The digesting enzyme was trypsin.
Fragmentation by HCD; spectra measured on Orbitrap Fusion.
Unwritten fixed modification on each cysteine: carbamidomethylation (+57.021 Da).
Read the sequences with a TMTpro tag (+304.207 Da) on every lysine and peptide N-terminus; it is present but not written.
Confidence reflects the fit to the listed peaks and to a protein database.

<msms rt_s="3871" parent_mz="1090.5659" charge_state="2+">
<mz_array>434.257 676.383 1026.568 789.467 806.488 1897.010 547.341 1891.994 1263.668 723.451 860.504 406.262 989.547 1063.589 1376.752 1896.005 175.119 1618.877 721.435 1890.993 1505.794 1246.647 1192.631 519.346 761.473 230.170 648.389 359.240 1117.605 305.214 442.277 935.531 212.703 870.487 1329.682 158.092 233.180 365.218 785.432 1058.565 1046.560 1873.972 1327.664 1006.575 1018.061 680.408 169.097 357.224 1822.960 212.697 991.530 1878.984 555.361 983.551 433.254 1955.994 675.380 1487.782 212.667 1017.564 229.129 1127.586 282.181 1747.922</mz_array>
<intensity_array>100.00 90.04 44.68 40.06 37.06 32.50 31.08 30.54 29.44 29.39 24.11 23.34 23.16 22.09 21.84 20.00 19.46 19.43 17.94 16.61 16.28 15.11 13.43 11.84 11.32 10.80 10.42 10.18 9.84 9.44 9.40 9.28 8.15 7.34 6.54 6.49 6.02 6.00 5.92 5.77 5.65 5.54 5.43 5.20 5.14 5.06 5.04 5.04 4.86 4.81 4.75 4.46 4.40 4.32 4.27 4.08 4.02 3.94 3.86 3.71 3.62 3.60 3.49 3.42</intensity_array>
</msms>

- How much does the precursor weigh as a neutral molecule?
  That works out to 2179.117 Da: (m/z − 1.00728) × 2.

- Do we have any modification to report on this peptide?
  Yep: oxidation on M9 and oxidation on M13.

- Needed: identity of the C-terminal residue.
  The residue is arginine (R).

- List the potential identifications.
  EIEIAEQEM[Oxidation]PALM[Oxidation]ALR
Confidence in the match: confident, 99%

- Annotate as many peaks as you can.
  {"158.092": "y1-NH3", "169.097": "internal PA", "175.119": "y1", "282.181": "internal PAL", "305.214": "intact tag", "359.240": "y3", "406.262": "a1", "434.257": "b1", "442.277": "y4-CH4SO", "519.346": "a2", "547.341": "b2", "555.361": "y5-CH4SO", "648.389": "a3", "676.383": "b3", "723.451": "y7-CH4SO", "761.473": "a4", "789.467": "b4", "860.504": "b5", "870.487": "y8-CH4SO", "989.547": "b6", "1058.565": "precursor-CH4SO²⁺", "1117.605": "b7", "1127.586": "y10-CH4SO", "1246.647": "b8", "1327.664": "y12-CH4SO", "1329.682": "b9-CH4SO"}

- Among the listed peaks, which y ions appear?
  y1 and y3.

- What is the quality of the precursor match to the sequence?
  Expected m/z 1090.5667; deviation -0.8 ppm.